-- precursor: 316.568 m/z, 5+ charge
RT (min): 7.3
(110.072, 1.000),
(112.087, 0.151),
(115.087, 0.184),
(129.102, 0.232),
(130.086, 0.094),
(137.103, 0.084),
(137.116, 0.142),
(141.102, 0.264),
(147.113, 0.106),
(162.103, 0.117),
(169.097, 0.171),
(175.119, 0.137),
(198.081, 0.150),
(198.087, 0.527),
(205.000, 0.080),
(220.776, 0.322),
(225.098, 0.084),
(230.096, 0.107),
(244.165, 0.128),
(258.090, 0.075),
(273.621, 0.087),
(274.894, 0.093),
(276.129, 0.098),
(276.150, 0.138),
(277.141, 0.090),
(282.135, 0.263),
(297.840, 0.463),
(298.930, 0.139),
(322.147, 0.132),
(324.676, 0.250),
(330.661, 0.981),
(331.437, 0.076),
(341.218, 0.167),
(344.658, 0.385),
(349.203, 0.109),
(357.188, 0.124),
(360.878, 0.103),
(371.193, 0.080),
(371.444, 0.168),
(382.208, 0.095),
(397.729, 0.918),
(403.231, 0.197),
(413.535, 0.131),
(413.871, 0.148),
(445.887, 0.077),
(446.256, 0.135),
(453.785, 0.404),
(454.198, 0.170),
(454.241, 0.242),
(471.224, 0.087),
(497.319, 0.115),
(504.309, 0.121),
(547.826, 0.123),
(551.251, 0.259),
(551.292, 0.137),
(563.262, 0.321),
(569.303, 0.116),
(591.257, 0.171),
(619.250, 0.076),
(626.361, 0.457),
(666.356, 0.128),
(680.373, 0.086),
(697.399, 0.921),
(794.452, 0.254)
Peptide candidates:
1) PC(+57.02)HRHPPAERPPK (99%)
Mods: carbamidomethylation on C2 | Elemental formula: C68H107N25O17S | Protein: DBF4-type zinc finger-containing protein 2 (ZDBF2, Q9HCK1) | Residues: 1916-1928 | Precursor neutral mass: 1577.804 Da
Fragment ions:
(110.072, 1.000) "imm. H",
(112.087, 0.151) "imm. R-NH3",
(115.087, 0.184) "unknown",
(129.102, 0.232) "y1-H2O+",
(130.086, 0.094) "y1-NH3+",
(137.103, 0.084) "unknown",
(137.116, 0.142) "unknown",
(141.102, 0.264) "int(PA-CO)",
(147.113, 0.106) "y1+",
(162.103, 0.117) "unknown",
(169.097, 0.171) "int(PA)",
(175.119, 0.137) "unknown",
(198.081, 0.150) "unknown",
(198.087, 0.527) "unknown",
(205.000, 0.080) "unknown",
(220.776, 0.322) "unknown",
(225.098, 0.084) "unknown",
(230.096, 0.107) "a2+",
(244.165, 0.128) "y2+",
(258.090, 0.075) "b2+",
(273.621, 0.087) "unknown",
(274.894, 0.093) "unknown",
(276.129, 0.098) "b4++",
(276.150, 0.138) "unknown",
(277.141, 0.090) "unknown",
(282.135, 0.263) "unknown",
(297.840, 0.463) "y8+++",
(298.930, 0.139) "unknown",
(322.147, 0.132) "unknown",
(324.676, 0.250) "unknown",
(330.661, 0.981) "unknown",
(331.437, 0.076) "unknown",
(341.218, 0.167) "y3+",
(344.658, 0.385) "b5++",
(349.203, 0.109) "y6++",
(357.188, 0.124) "int(AER)",
(360.878, 0.103) "unknown",
(371.193, 0.080) "unknown",
(371.444, 0.168) "unknown",
(382.208, 0.095) "unknown",
(397.729, 0.918) "y7++",
(403.231, 0.197) "unknown",
(413.535, 0.131) "b10+++",
(413.871, 0.148) "b10+++ isotope",
(445.887, 0.077) "b11+++",
(446.256, 0.135) "y8++",
(453.785, 0.404) "unknown",
(454.198, 0.170) "int(C(+57.02)HR)",
(454.241, 0.242) "int(PAER)",
(471.224, 0.087) "unknown",
(497.319, 0.115) "y4+",
(504.309, 0.121) "unknown",
(547.826, 0.123) "unknown",
(551.251, 0.259) "b4+",
(551.292, 0.137) "int(PPAER)",
(563.262, 0.321) "unknown",
(569.303, 0.116) "unknown",
(591.257, 0.171) "int(C(+57.02)HRH)",
(619.250, 0.076) "unknown",
(626.361, 0.457) "y5+",
(666.356, 0.128) "unknown",
(680.373, 0.086) "y6-NH3+",
(697.399, 0.921) "y6+",
(794.452, 0.254) "y7+"

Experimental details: Sample source (organism): Homo sapiens. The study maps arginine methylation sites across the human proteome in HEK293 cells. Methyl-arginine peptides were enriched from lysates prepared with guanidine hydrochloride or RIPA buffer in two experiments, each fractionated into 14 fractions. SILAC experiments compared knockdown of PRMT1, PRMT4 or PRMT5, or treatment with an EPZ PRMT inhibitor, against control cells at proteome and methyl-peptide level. Sample details: strain: HEK293; material: cells; method: SILAC labelling; fraction: 02. The sample was digested using trypsin. Precursor fragmentation: HCD.